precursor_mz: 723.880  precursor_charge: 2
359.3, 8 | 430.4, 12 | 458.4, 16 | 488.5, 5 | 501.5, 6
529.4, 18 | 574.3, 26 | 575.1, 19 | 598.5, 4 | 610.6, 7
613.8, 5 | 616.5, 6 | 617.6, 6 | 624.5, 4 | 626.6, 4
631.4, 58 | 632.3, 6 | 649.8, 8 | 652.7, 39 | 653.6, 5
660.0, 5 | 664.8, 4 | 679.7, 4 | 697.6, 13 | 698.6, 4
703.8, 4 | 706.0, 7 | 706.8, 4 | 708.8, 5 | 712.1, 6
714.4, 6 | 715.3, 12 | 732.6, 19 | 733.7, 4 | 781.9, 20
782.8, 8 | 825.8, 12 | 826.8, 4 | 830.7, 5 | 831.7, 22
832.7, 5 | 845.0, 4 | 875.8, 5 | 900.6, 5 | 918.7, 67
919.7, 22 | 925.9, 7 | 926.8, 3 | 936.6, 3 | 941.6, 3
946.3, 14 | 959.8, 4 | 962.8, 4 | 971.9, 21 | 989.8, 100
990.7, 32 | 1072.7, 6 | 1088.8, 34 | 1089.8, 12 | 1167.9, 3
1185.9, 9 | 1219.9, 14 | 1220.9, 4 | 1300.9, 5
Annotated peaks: 488.5 y4+ | 617.6 y5+ +E | 732.6 y6+ +D | 831.7 y7+ +V | 918.7 y8+ +S | 989.8 y9+ +A | 1088.8 y10+ +V | 1219.9 y11+ +M | 610.6 y11++ | 359.3 b4+ | 458.4 b5+ +V | 529.4 b6+ +A | 616.5 b7+ +S | 830.7 b9+ +VD | 959.8 b10+ +E | 1072.7 b11+ +L | 1185.9 b12+ +L | 900.6 y8-H2O+ | 598.5 b7-H2O+ | 697.6 b8-H2O+ | 941.6 b10-H2O+ | 1167.9 b12-H2O+ | 430.4 a5+ | 501.5 a6+ | 715.3 parent-H2O++ | 698.6 b8-H2O+ isotope | 733.7 y6+ isotope | 832.7 y7+ isotope | 919.7 y8+ isotope | 990.7 y9+ isotope | 1089.8 y10+ isotope | 1220.9 y11+ isotope
Suggested sequence: AGVMVASVDELLDK
Est. probability: 99%
Modifications: none
Chemical formula: C62H107N15O22S
Bonds covered: 10 of 13
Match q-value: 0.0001
Observed mass: 1445.745 Da
Residues the ladder does not order: A1-V3, D13-K14

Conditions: Sample organism: Selaginella moellendorffii. Proteins were proteolysed with trypsin. Instrument used: Orbitrap Fusion Lumos. MS2 resolution: low (0.5 m/z tolerance).